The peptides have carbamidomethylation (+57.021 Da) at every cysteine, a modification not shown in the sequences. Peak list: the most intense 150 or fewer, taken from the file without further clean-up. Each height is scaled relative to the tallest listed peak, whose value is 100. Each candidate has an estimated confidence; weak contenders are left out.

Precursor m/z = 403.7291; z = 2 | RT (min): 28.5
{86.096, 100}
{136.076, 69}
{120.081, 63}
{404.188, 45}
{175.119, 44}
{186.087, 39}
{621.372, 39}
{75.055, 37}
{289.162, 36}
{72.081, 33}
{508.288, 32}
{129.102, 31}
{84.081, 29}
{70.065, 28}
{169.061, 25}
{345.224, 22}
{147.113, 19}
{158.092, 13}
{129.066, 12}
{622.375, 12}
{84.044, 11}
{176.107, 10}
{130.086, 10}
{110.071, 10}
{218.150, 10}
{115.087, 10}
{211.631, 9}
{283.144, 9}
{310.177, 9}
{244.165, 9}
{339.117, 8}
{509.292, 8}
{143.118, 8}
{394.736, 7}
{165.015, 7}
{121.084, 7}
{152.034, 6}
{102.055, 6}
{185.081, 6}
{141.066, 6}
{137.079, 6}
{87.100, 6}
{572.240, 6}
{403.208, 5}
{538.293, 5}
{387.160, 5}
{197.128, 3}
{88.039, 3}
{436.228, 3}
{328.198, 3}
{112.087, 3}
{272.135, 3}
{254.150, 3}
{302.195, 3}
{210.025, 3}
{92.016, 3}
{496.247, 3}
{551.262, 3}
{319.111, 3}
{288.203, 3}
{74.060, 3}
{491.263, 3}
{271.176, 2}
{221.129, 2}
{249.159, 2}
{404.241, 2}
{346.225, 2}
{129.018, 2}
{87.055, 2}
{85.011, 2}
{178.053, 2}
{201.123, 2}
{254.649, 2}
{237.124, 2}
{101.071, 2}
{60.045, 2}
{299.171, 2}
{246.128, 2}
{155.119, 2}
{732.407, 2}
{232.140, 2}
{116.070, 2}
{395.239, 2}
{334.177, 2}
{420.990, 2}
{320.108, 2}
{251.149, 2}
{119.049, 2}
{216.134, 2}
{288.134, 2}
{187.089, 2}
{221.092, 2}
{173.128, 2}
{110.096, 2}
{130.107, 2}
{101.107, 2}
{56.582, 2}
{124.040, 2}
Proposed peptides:
1) GQLYGLR, 0.98
Mods: none; Molecular formula: C36H59N11O10; Calculated monoisotopic mass: 805.4446 Da; Mass error: -1.2 ppm; Bonds covered: 5 of 6; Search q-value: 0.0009; Protein's organism: Homo sapiens; Measured neutral mass: 805.444 Da; Order not fixed by the main ion series: G1-Q2
Peak assignments:
* 84.044 = Imm-Q-NH3
* 86.096 = Imm-L/I
* 87.100 = Imm-L/I isotope
* 101.071 = Imm-Q
* 112.087 = Imm-R-NH3
* 136.076 = Imm-Y
* 137.079 = Imm-Y isotope
* 158.092 = a2
* 169.061 = b2-NH3
* 175.119 = y1
* 186.087 = b2
* 187.089 = b2 isotope
* 221.092 = internal YG
* 271.176 = a3
* 288.203 = y2
* 299.171 = b3
* 328.198 = y3-NH3
* 334.177 = internal LYG
* 345.224 = y3
* 346.225 = y3 isotope
* 491.263 = y4-NH3
* 508.288 = y4
* 509.292 = y4 isotope
* 621.372 = y5
* 622.375 = y5 isotope
* 732.407 = y6-NH3

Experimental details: Sample origin: Homo sapiens. Sample details: material: aortic valve leaflet; extract: 4 M guanidine hydrochloride extract (core matrisome), deglycosylated. Proteins were cut into peptides with trypsin. Precursors were fragmented using HCD; instrument: Q Exactive HF.